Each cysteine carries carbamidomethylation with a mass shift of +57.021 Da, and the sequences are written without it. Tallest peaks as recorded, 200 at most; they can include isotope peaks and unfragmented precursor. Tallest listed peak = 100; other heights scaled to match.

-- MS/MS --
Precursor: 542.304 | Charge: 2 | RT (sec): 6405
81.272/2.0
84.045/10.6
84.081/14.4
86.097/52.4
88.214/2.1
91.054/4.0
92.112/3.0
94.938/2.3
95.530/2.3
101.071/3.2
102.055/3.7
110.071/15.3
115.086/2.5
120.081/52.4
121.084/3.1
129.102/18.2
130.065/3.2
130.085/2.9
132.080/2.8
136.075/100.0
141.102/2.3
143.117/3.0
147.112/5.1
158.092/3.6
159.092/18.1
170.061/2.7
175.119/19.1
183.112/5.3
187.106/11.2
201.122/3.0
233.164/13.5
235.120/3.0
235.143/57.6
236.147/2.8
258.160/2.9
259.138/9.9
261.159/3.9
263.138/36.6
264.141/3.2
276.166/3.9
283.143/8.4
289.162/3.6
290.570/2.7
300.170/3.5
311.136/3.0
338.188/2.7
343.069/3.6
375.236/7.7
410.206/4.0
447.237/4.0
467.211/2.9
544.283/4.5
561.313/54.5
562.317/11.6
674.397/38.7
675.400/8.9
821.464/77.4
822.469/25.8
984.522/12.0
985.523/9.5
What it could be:
1. VYFIWVTR | low, 50%
2. VYFLWVTR | low, 50%
Measured neutral mass: 1082.593 Da
Fragment ions for the first candidate:
- Imm-L/I, 86.097
- Imm-F, 120.081
- Imm-F 13C, 121.084
- Imm-Y, 136.075
- y1-NH3, 158.092
- Imm-W, 159.092
- y1, 175.119
- internal VT-H2O, 183.112
- internal VT, 201.122
- internal FI-CO, 233.164
- a2, 235.143
- a2 13C, 236.147
- y2-NH3, 259.138
- internal FI, 261.159
- b2, 263.138
- b2 13C, 264.141
- y2, 276.166
- internal YF-CO, 283.143
- internal IW, 300.170
- internal YF, 311.136
- y3, 375.236
- b3, 410.206
- internal FIW, 447.237
- y4-NH3, 544.283
- y4, 561.313
- y4 13C, 562.317
- y5, 674.397
- y5 13C, 675.400
- y6, 821.464
- y6 13C, 822.469
- y7, 984.522
- y7 13C, 985.523

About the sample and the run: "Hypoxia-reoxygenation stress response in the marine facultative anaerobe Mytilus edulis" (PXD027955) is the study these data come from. Source species: Mytilus edulis. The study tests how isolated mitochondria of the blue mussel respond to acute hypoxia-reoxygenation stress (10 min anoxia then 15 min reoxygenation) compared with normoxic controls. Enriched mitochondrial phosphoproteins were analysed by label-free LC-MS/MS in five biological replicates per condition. Experimental condition: material: digestive gland mitochondria; extract: phosphoprotein enrichment; treatment: normoxic control. Digestion protease: trypsin. MS used: Q Exactive.